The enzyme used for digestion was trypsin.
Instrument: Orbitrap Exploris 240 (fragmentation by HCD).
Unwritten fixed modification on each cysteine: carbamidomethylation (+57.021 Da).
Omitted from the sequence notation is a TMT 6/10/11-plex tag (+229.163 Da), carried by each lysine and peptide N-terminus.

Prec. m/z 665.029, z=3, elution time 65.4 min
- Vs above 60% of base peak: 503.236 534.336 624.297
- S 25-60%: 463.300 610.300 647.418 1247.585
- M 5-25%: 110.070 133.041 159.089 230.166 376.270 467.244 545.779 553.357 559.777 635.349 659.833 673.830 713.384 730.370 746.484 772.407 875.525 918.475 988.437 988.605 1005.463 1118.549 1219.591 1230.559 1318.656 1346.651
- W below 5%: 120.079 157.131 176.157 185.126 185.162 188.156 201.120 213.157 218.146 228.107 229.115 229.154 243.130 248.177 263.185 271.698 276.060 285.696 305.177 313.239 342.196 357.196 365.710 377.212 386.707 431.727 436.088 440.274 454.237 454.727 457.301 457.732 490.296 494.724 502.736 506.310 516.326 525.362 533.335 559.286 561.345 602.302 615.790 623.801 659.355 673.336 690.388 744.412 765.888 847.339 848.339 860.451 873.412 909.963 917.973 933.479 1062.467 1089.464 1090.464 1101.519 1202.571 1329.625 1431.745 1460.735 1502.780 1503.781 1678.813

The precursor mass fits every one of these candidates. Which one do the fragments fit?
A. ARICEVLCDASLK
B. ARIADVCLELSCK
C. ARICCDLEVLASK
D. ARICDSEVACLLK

C, ARICCDLEVLASK.

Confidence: 0.99
Fragment matches: 133.041 -> immonium C(cam), 157.131 -> internal LA-CO, 185.126 -> internal LA, 185.162 -> internal VL-CO, 201.120 -> internal DL-CO, 213.157 -> internal VL, 229.115 -> internal DL, 229.154 -> b2^2, 230.166 -> whole tag, 243.130 -> internal LE, 276.060 -> internal CD, 285.696 -> b3^2, 342.196 -> internal LEV, 357.196 -> b4-NH3^2, 365.710 -> b4^2, 376.270 -> y1, 436.088 -> internal CCD, 440.274 -> b2-NH3, 457.301 -> b2, 463.300 -> y2, 494.724 -> b6-NH3^2, 503.236 -> b6^2, 516.326 -> y3-H2O, 534.336 -> y3, 553.357 -> b3-NH3, 559.777 -> b7^2, 615.790 -> b8-NH3^2, 624.297 -> b8^2, 647.418 -> y4, 659.355 -> prec-NH3^3, 673.830 -> b9^2, 713.384 -> b4-NH3, 730.370 -> b10^2, 746.484 -> y5, 765.888 -> b11^2, 873.412 -> b5-NH3, 875.525 -> y6, 988.437 -> b6-NH3, 988.605 -> y7, 1005.463 -> b6, 1101.519 -> b7-NH3, 1118.549 -> b7, 1219.591 -> a8, 1230.559 -> b8-NH3, 1247.585 -> b8, 1318.656 -> a9, 1329.625 -> b9-NH3, 1346.651 -> b9
Looks chimeric with: YLEHWLSM[Oxidation]EGQK, charge 3, m/z 665.68; its peaks: 506.310 -> b2, 561.345 -> y3, 635.349 -> b3, 690.388 -> y4, 772.407 -> b4